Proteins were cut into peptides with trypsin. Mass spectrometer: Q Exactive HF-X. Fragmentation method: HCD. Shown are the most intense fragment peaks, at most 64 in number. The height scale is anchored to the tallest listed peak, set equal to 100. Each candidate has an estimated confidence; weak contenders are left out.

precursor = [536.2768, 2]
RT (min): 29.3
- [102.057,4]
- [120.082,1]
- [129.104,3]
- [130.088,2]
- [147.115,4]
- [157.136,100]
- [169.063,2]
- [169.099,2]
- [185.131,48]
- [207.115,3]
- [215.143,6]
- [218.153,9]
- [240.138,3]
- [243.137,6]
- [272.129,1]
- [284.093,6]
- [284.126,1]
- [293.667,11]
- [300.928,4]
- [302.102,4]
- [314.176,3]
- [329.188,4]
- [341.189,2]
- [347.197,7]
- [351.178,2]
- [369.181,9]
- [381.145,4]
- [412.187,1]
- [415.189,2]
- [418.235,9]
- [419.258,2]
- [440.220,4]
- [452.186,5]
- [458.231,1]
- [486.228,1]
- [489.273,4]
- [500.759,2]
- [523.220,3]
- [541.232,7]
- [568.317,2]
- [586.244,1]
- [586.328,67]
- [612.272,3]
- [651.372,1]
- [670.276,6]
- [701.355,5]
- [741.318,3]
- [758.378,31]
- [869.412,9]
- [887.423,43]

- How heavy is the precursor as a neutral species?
  Applying (m/z − 1.00728) × 2 yields 1070.539 Da.

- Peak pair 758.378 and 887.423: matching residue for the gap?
  Measured gap 129.045 versus residue mass 129.043: a match to glutamate (E).

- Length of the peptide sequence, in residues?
  Residue count: 11.

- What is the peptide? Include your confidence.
  ALEGDPAAEAK
Reliability: secure, 99%
Other contenders: -

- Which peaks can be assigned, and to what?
  y1 147.115
y2 218.153
y3 347.197
y4 418.235
y5 489.273
y6 586.328
y6²⁺ 293.667
y7 701.355
y7²⁺ 351.178
y8 758.378
y9 887.423
y10²⁺ 500.759
b2 185.131
b3 314.176
b5 486.228
y1-H2O 129.104
y1-NH3 130.088
y3-H2O 329.188
y6-H2O 568.317
y9-H2O 869.412
a2 157.136
a5 458.231
internal PA 169.099
internal LE-CO 215.143
internal PAA 240.138
internal LE 243.137
internal AAE 272.129
internal EGD-H2O 284.093
internal DPA 284.126
internal EGD 302.102
internal PAAE 369.181
internal LEGD 415.189
internal PAAEA 440.220
immonium E 102.057